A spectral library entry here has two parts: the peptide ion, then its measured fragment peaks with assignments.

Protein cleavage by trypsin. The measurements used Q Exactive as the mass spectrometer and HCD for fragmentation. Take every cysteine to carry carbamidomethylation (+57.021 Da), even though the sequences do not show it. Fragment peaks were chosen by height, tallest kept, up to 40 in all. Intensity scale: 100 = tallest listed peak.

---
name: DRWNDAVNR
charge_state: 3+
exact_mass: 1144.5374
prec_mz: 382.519
mz: [84.045, 84.081, 86.097, 88.040, 96.776, 110.072, 120.081, 129.102, 130.065, 130.086, 136.075, 143.118, 147.112, 158.092, 166.086, 173.128, 175.119, 182.081, 187.144, 199.180, 201.123, 233.164, 255.108, 272.136, 272.168, 289.161, 309.670, 315.170, 388.230, 423.724, 459.266, 472.249, 511.299, 534.329, 572.259, 598.335, 628.413, 649.351, 650.337, 687.284]
rel_int: [5, 13, 100, 7, 19, 19, 33, 21, 5, 6, 16, 7, 9, 5, 13, 88, 26, 11, 6, 7, 37, 5, 10, 12, 9, 19, 6, 8, 26, 13, 10, 47, 7, 6, 7, 9, 8, 14, 6, 15]
ann: [null, null, null, "a(1)", null, null, null, null, null, null, null, null, null, "y(1)-NH3", null, null, "y(1)", null, null, null, null, null, "b(2)-NH3", "b(2)", null, "y(2)", null, null, "y(3)", null, "y(4)", null, null, null, "b(4)", null, null, null, null, "b(5)"]
Match confidence: confident

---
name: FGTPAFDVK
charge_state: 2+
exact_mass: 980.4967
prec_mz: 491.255
mz: [70.066, 72.082, 74.061, 84.045, 84.081, 86.097, 96.774, 102.055, 120.081, 129.102, 130.050, 130.086, 136.076, 143.118, 147.113, 148.060, 157.133, 159.076, 175.119, 177.102, 185.128, 195.088, 205.097, 214.155, 235.107, 246.181, 260.139, 263.101, 306.144, 338.687, 380.204, 408.715, 431.191, 508.276, 514.228, 530.260, 579.314, 643.393, 676.364, 834.435]
rel_int: [31, 43, 26, 22, 9, 100, 8, 7, 74, 23, 6, 7, 13, 20, 19, 12, 9, 8, 17, 12, 12, 8, 46, 7, 14, 36, 11, 8, 31, 19, 11, 7, 24, 6, 9, 7, 9, 7, 49, 7]
ann: ["imm(P)", "imm(V)", "imm(T)", null, "imm(K-NH3)", null, null, null, "imm(F)", "y(1)-H2O", null, "y(1)-NH3", null, null, "y(1)", null, null, "int GT", null, "a(2)", null, null, "b(2)", null, "int FD-CO", "y(2)", null, "int FD", "b(3)", "y(6)²⁺", "y(7)-H2O²⁺", "y(8)-H2O²⁺", "int PAFD", "y(4)", null, "int PAFDV", "y(5)", null, "y(6)", "y(8)"]
Match confidence: confident